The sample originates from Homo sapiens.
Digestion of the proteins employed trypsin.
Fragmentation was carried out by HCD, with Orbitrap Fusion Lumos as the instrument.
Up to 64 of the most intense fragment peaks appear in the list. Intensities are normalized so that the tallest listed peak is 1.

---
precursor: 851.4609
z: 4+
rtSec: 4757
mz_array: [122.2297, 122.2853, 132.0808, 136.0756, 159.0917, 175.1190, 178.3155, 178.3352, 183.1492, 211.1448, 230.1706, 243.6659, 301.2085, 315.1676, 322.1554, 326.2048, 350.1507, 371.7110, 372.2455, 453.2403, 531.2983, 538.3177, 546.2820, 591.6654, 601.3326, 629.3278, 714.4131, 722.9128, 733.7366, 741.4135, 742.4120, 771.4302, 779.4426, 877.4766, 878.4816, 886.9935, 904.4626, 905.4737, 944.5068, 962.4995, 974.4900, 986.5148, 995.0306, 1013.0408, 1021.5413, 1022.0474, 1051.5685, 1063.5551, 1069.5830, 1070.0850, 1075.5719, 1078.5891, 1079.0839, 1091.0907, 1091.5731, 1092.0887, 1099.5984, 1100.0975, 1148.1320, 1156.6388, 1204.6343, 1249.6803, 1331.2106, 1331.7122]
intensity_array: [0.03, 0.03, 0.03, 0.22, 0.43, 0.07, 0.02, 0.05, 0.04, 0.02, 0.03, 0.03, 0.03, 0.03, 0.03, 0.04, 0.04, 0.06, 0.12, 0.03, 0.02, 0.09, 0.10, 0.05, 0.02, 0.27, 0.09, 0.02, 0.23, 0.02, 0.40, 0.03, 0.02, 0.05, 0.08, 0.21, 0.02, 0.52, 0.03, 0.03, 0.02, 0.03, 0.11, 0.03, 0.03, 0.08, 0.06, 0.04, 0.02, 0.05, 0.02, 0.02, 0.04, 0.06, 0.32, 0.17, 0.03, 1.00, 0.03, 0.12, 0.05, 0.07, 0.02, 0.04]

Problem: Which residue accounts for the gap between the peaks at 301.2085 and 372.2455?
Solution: The residue mass of alanine (A) is 71.0371, which matches the gap of 71.0370.

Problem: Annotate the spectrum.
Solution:
* 136.0756 = imm(Y)
* 159.0917 = imm(W)
* 175.1190 = y1
* 183.1492 = int LP-CO
* 211.1448 = int LP
* 230.1706 = tag ion
* 301.2085 = b1
* 322.1554 = int YW-CO
* 350.1507 = int YW
* 372.2455 = b2
* 531.2983 = y4
* 591.6654 = y13^3+
* 601.3326 = a4
* 629.3278 = b4
* 714.4131 = a5
* 722.9128 = y10^2+
* 733.7366 = y17^3+
* 742.4120 = b5
* 771.4302 = y18^3+
* 779.4426 = y11^2+
* 877.4766 = a6
* 878.4816 = y13-NH3^2+
* 886.9935 = y13^2+
* 905.4737 = b6
* 944.5068 = y14^2+
* 986.5148 = y15-NH3^2+
* 995.0306 = y15^2+
* 1051.5685 = y16^2+
* 1091.0907 = y17-H2O^2+
* 1100.0975 = y17^2+
* 1148.1320 = y18-NH3^2+
* 1156.6388 = y18^2+
* 1204.6343 = b8
* 1249.6803 = y19^2+
* 1331.2106 = y20^2+
* 1331.7122 = y20^2+ isotope

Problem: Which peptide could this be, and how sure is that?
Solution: [TMT6plex]-AAPC[Carbamidomethyl]IYWLPLTDSQIVQK[TMT6plex]EAERAER [confident, 99%]

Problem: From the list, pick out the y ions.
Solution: y1, y4, y10, y11, y13, y14, y15, y16, y17, y18, y19 and y20.

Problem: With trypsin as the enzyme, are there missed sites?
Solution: Yes, 2; the enzyme did not cut after K18 and R22.